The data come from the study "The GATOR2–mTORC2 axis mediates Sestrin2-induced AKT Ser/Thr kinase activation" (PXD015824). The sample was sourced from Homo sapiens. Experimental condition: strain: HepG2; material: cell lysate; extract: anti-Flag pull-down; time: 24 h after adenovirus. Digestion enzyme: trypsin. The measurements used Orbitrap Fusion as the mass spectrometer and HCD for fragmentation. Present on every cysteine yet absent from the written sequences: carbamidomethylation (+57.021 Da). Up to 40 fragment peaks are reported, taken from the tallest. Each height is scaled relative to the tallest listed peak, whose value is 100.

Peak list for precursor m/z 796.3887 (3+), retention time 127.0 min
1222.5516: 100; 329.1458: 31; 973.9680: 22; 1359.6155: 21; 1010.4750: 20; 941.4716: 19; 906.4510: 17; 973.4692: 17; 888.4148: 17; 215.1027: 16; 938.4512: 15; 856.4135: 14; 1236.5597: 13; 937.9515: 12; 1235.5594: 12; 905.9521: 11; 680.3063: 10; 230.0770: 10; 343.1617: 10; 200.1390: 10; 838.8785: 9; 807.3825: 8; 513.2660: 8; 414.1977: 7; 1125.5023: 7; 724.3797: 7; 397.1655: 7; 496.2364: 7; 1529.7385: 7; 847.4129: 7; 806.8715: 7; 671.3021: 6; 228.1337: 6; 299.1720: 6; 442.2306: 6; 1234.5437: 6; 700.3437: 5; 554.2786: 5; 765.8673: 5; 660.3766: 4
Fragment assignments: 700.3437: y5+ | 847.4129: y6+ +F | 1010.4750: y7+ +Y | 1125.5023: y8+ +D | 1222.5516: y9+ +P | 1359.6155: y10+ +H | 680.3063: y10++ | 838.8785: y13++ +M(+15.99)GL | 888.4148: y14++ +V | 937.9515: y15++ +V | 973.4692: y16++ +A | 215.1027: b2+ +VD | 329.1458: b3+ +N | 442.2306: b4+ +L | 513.2660: b5+ +A | 938.4512: b17++ | 671.3021: y10-H2O++ | 856.4135: y14-CH4SO++ | 905.9521: y15-CH4SO++ | 941.4716: y16-CH4SO++ | 496.2364: b5-NH3+ | 200.1390: int. NL-CO | 228.1337: int. NL | 230.0770: int. DN | 299.1720: int. NLA | 343.1617: int. DNL | 414.1977: int. DNLA | 906.4510: y15-CH4SO++ M+1 | 973.9680: y16++ M+1
Leading candidate: VDNLAVVM(+15.99)GLHPDYFTSFW(+3.99)R
P(correct): 85%
Theoretical neutral mass: 2386.1416 Da | Mass error: +1.1 ppm | Explained intensity: 85% | Backbone bonds with an ion: 13 of 19 | Organism: Homo sapiens | Observed mass: 2386.144 Da